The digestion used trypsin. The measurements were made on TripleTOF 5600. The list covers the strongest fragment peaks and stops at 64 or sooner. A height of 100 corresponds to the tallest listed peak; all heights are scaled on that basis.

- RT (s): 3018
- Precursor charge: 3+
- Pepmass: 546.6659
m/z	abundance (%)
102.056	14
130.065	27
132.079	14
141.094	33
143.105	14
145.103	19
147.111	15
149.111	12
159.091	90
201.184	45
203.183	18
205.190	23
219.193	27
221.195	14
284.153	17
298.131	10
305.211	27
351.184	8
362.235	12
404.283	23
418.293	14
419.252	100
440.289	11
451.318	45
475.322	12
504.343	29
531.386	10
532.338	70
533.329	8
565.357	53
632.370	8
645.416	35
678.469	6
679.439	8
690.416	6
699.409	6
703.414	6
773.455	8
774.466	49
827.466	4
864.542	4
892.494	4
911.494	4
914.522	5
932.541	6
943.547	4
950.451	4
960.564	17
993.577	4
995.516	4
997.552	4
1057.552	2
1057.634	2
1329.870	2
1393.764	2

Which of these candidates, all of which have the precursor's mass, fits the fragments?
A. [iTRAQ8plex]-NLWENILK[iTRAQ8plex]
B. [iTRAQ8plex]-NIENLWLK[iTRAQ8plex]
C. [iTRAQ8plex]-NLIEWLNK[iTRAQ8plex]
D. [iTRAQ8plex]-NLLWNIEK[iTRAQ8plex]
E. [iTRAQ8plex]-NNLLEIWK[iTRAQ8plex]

Answer: C
How many b and y ions does each candidate match? 3 for A, 3 for B, 8 for C, 5 for D and 2 for E.

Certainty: 99%
Fragment ions: 451.318 y(1); 565.357 y(2); 993.577 y(5); 419.252 b(1); 532.338 b(2); 645.416 b(3); 774.466 b(4); 960.564 b(5); 504.343 a(2); 102.056 E immonium; 159.091 W immonium; 305.211 intact tag